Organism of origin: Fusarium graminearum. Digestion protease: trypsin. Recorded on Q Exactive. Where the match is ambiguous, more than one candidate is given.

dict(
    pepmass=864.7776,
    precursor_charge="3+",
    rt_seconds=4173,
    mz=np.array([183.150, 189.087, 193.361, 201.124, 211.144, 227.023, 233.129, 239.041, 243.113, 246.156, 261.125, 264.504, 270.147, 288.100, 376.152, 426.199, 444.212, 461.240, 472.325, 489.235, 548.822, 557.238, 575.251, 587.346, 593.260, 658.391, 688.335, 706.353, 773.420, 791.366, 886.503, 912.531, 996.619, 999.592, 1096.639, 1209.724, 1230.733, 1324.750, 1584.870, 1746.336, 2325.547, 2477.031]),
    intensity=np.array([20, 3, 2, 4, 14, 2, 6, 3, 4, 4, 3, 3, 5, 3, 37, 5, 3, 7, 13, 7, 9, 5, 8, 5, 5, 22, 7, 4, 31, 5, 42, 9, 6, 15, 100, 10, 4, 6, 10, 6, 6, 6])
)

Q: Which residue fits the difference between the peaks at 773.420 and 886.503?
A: gap=113.083; residue=leucine or isoleucine (L/I); residue mass=113.084

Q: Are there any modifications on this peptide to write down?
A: No modifications to list.

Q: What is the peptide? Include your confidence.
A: STVSSMLSSQPYDLPIIDADILAR
Confidence: secure, 99%
Other possibilities: none in contention

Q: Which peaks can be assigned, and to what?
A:
- 183.150: int(LP-CO)
- 189.087: b2
- 201.124: int(TV)
- 211.144: int(LP)
- 233.129: int(PY-CO)
- 246.156: y2
- 261.125: int(PY)
- 270.147: b3-H2O
- 376.152: int(PYD)
- 444.212: b5-H2O
- 472.325: y4
- 489.235: int(PYDL)
- 548.822: y10^2+
- 575.251: b6-H2O
- 587.346: y5
- 593.260: b6
- 658.391: y6
- 688.335: b7-H2O
- 706.353: b7
- 773.420: y7
- 886.503: y8
- 999.592: y9
- 1096.639: y10
- 1209.724: y11
- 1324.750: y12
- 1584.870: y14

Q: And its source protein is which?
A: Dephospho-CoA kinase (MDCFG202_LOCUS292294, A0A9N8WRZ5, Gibberella zeae), residues 570 to 593; it is shared, with other genes numbering 1.

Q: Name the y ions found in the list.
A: y2, y4, y5, y6, y7, y8, y9, y10, y11, y12 and y14.